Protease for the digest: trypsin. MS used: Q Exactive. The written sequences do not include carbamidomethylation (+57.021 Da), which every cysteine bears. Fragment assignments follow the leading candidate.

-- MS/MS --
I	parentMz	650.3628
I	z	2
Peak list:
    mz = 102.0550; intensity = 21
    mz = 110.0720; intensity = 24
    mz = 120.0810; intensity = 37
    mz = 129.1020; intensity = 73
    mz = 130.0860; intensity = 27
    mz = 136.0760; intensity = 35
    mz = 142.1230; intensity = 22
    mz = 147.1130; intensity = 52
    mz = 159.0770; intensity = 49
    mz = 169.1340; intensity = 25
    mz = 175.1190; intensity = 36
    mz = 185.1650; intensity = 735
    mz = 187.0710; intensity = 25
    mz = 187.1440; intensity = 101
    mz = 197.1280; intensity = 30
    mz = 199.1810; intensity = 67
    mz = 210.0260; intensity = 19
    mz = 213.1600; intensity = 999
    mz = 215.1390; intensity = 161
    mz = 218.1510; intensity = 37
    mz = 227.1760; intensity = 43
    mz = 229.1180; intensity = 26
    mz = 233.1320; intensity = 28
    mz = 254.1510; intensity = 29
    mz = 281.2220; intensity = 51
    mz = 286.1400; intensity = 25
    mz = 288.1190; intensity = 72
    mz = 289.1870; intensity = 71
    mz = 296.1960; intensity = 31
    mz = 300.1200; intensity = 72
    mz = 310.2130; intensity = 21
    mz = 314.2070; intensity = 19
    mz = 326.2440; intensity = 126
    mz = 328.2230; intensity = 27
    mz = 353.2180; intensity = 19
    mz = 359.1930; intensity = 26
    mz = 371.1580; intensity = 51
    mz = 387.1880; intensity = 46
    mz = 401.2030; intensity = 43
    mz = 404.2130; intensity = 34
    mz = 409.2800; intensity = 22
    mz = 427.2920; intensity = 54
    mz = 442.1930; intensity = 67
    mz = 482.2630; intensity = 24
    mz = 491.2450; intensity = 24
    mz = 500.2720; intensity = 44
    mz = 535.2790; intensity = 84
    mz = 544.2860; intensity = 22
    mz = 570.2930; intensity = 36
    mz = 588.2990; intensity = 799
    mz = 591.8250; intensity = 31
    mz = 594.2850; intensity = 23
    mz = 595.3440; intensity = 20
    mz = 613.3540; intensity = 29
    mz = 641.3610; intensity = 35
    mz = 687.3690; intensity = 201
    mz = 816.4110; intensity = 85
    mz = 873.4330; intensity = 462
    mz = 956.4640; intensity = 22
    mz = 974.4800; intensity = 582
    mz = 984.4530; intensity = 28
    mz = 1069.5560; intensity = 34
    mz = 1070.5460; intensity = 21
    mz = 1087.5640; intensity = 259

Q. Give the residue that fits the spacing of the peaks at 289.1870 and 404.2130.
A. The spacing of 115.0260 matches aspartate (D), whose residue mass is 115.0269.

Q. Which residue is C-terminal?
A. Lysine (K).

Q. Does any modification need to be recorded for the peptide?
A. No, nothing to report.

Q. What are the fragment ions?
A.
147.1130	y1
218.1510	y2
289.1870	y3
404.2130	y4
491.2450	y5
588.2990	y6
687.3690	y7
816.4110	y8
873.4330	y9
974.4800	y10
1087.5640	y11
544.2860	y11^2
213.1600	b2
326.2440	b3
427.2920	b4
613.3540	b6
129.1020	y1-H2O
130.0860	y1-NH3
387.1880	y4-NH3
570.2930	y6-H2O
286.1400	y6-NH3^2
956.4640	y10-H2O
1069.5560	y11-H2O
1070.5460	y11-NH3
535.2790	y11-H2O^2
591.8250	y12-H2O^2
409.2800	b4-H2O
595.3440	b6-H2O
185.1650	a2
641.3610	prec-H2O^2
159.0770	int. TG
169.1340	int. VP-CO
187.0710	int. GE
187.1440	int. LT-CO
197.1280	int. VP
199.1810	int. LL-CO
215.1390	int. LT
227.1760	int. LL
229.1180	int. EV
288.1190	int. TGE
300.1200	int. PSD
310.2130	int. LLT-H2O
328.2230	int. LLT
371.1580	int. PSDA
401.2030	int. LTGE
442.1930	int. PSDAA
102.0550	Imm-E

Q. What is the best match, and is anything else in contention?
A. VLLTGEVPSDAAK (0.99)

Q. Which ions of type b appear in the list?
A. b2, b3, b4 and b6.

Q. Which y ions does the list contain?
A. y1, y2, y3, y4, y5, y6, y7, y8, y9, y10 and y11.

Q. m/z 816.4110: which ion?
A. At m/z 816.4110: y8, corresponding to the last 8 residues (EVPSDAAK), charge 1+.

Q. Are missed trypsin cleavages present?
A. Zero.